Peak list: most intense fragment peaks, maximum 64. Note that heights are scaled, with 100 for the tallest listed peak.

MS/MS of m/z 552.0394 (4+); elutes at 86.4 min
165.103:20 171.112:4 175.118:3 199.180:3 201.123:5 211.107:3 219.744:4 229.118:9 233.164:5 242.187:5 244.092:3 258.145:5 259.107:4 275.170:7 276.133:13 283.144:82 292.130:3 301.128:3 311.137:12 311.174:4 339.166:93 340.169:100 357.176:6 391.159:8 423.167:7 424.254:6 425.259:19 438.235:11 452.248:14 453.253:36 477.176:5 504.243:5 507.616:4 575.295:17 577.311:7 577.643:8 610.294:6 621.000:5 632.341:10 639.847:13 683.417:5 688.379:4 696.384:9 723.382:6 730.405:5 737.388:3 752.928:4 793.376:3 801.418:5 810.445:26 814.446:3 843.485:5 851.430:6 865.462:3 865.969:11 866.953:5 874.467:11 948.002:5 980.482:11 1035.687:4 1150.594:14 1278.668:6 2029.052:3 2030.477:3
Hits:
#1 FYFQDLIKGIEYLHYQK (prob. 99%)
Modified residues: none
Theoretical neutral mass: 2204.1306 Da
Error: -1.0 ppm
Explained intensity: 39%
Cleavages seen: 13 of 16
Source protein: Calcium/calmodulin-dependent protein kinase kinase 2 (CAMKK2, Q96RR4)
Organism: Homo sapiens
Neutral mass: 2204.128 Da
Fragment annotation: 211.107 -> y3-NH3++, 258.145 -> y2-NH3, 275.170 -> y2, 283.144 -> a2, 311.137 -> b2, 357.176 -> internal QDL, 391.159 -> internal FQD, 438.235 -> y3, 504.243 -> internal FQDL, 575.295 -> y4, 632.341 -> y15+++, 639.847 -> y10++, 688.379 -> y5, 696.384 -> y11++, 752.928 -> y12++, 810.445 -> y13++, 851.430 -> y6, 865.462 -> y14-H2O++, 865.969 -> y14-NH3++, 874.467 -> y14++, 948.002 -> y15++, 980.482 -> y7, 1150.594 -> y9, 1278.668 -> y10

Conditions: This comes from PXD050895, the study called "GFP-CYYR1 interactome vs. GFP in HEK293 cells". Sample: Homo sapiens. The study asks which proteins interact with the previously uncharacterised protein CYYR1. HEK293 cells were transfected with GFP-CYYR1 or GFP alone, and lysates were purified on GFP-Trap resin and compared by label-free quantitative proteomics, with five biological replicates per condition. Sample details: strain: HEK293; material: cell lysate; extract: GFP-Trap affinity pull-down. Proteins were digested with trypsin. Fragmentation by HCD; spectra measured on Q Exactive HF-X.